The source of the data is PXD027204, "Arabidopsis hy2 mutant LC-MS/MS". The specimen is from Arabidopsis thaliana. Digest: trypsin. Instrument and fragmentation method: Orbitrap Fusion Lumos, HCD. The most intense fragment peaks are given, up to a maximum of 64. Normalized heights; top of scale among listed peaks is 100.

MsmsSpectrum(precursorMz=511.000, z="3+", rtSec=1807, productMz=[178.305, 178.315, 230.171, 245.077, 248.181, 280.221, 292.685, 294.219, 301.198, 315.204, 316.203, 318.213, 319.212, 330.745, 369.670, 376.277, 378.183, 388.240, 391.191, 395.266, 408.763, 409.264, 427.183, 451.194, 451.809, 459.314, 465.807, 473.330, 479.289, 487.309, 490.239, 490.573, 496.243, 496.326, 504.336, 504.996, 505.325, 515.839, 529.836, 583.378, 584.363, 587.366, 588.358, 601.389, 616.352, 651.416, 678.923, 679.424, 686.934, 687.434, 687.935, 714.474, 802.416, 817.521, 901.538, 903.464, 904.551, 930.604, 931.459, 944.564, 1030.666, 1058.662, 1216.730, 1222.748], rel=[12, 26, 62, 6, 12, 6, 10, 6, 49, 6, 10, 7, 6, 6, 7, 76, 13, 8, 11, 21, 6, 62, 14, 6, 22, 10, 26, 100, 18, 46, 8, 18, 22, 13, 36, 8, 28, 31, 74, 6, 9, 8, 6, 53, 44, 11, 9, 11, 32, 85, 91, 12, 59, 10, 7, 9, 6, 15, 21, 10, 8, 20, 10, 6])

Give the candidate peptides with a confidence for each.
{"[+229.1629]-K[+229.1629]TELQPK[+229.1629]": "99%"}

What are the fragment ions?
- tag ion, 230.17
- y3-NH3++, 292.69
- b1++, 294.22
- y3++, 301.20
- y1, 376.28
- b3++, 409.26
- b4++, 465.81
- y2, 473.33
- prec-H2O+++, 505.00
- prec-NH3+++, 505.33
- b5++, 529.84
- y3-H2O, 583.38
- y3-NH3, 584.36
- y3, 601.39
- y4, 714.47
- b3, 817.52
- b4, 930.60
- y6, 944.56
- a5, 1030.67
- b5, 1058.66

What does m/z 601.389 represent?
That's y3 at m/z 601.389, in other words the last 3 residues (QPK), charge 1+.

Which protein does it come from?
Plasma membrane-associated cation-binding protein 1 (PCAP1, Q96262), residues 48 to 54 (shared; other genes: 3).

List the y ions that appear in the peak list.
y1, y2, y3, y4 and y6.

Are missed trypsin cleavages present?
Count: 1. Location: after K1.